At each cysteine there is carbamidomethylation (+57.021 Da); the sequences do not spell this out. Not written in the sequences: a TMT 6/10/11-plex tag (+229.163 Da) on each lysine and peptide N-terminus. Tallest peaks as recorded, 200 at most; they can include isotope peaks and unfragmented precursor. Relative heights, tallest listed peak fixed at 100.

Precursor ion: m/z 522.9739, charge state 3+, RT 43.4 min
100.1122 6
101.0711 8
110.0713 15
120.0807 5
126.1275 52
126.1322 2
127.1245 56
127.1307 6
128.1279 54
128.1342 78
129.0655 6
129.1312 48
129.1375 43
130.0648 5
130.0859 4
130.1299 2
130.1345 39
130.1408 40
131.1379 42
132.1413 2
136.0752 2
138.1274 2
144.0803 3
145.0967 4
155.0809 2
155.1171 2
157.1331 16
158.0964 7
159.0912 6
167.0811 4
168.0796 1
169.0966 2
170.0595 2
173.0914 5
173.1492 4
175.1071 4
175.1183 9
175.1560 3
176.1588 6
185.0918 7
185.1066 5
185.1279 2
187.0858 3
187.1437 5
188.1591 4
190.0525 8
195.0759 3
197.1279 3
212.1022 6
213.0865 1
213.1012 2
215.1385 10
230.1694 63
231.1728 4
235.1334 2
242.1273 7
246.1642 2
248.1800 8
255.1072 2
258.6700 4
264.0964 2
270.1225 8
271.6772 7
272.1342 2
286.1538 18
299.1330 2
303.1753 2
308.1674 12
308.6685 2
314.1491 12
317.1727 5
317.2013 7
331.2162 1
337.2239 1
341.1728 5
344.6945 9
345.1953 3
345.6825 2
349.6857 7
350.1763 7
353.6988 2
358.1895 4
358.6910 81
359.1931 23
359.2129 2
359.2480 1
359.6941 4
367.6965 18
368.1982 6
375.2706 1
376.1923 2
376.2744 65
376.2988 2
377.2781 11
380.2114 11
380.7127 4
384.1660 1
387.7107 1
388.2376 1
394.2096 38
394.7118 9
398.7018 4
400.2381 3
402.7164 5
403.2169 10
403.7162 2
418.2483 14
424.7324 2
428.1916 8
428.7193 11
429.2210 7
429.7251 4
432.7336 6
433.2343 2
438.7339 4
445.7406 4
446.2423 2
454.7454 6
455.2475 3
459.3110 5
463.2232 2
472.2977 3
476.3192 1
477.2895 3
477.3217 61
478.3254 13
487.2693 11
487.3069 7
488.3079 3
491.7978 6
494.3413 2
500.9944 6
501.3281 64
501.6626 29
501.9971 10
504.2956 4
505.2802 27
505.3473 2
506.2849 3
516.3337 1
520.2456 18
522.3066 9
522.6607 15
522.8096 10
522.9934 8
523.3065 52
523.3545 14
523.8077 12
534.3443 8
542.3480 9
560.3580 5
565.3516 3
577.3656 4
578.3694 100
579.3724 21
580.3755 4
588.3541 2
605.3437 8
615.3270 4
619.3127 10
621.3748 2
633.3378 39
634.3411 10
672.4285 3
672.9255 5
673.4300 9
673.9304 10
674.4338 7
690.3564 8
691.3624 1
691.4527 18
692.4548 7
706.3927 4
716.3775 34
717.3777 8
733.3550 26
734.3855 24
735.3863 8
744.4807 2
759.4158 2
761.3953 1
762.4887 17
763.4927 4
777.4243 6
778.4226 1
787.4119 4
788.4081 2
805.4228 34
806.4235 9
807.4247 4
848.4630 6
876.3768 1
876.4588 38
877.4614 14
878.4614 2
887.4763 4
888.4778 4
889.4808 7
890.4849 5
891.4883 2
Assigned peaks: y1 at 376.2744; y2 at 477.3217; y3 at 578.3694; y4 at 691.4527; y5 at 762.4887; b1 at 317.2013; b2 at 418.2483; b3 at 505.2802; b4 at 633.3378; b5 at 734.3855; b6 at 805.4228; b7 at 876.4588; y1-NH3 at 359.2480; y2-H2O at 459.3110; y3-H2O at 560.3580; y4-H2O++ at 337.2239; y5-H2O at 744.4807; b2-H2O at 400.2381; b3-H2O at 487.2693; b4-H2O at 615.3270; b5-H2O at 716.3775; b6-H2O at 787.4119; a3 at 477.2895; a4 at 605.3437; a5 at 706.3927; a6 at 777.4243; a7 at 848.4630; Imm-Q at 101.0711; cleaved tag at 230.1694; tag reporter at 126.1275; tag reporter at 126.1322; tag reporter at 127.1245; tag reporter at 127.1307; tag reporter at 128.1279; tag reporter at 128.1342; tag reporter at 129.1312; tag reporter at 129.1375; tag reporter at 130.1299; tag reporter at 130.1345; tag reporter at 130.1408; tag reporter at 131.1379; tag reporter isotope at 132.1413; cleaved tag isotope at 231.1728; y1 isotope at 377.2781; y2 isotope at 478.3254; b3 isotope at 506.2849; y3 isotope at 579.3724; y3 2nd isotope at 580.3755; b4 isotope at 634.3411; y4 isotope at 692.4548; b5-H2O isotope at 717.3777; b5 isotope at 735.3863; y5 isotope at 763.4927; a6 isotope at 778.4226; b6-H2O isotope at 788.4081; b6 isotope at 806.4235; b6 2nd isotope at 807.4247; b7 isotope at 877.4614; b7 2nd isotope at 878.4614
Assignment: STSQTAAITTK
Probability: 99%
Other contenders: -
Mods: only the fixed ones; Chemical formula: C61[13C]8H121N15[15N]2O23; Calculated monoisotopic mass: 1565.9030 Da; Share of listed intensity explained: 54%; Bonds covered: 10 of 10; Source protein: Serine/threonine-protein phosphatase 4 regulatory subunit 3A (Ppp4r3a, Q6P2K6); Location: 774-784; Protein's organism: Mus musculus; Neutral mass: 1565.900 Da

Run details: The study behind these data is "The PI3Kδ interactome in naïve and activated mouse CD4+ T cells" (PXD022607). The sample material stems from Mus musculus. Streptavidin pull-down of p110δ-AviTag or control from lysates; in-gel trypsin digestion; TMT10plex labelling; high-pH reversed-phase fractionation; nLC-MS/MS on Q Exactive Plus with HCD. Conditions of this sample: material: CD4+ T cell blasts; extract: streptavidin affinity purification; mixed: p110δ-AviTag vs control pull-down, unstimulated vs TCR-stimulated. Proteolysis: trypsin. MS/MS on Q Exactive Plus, fragmentation by HCD.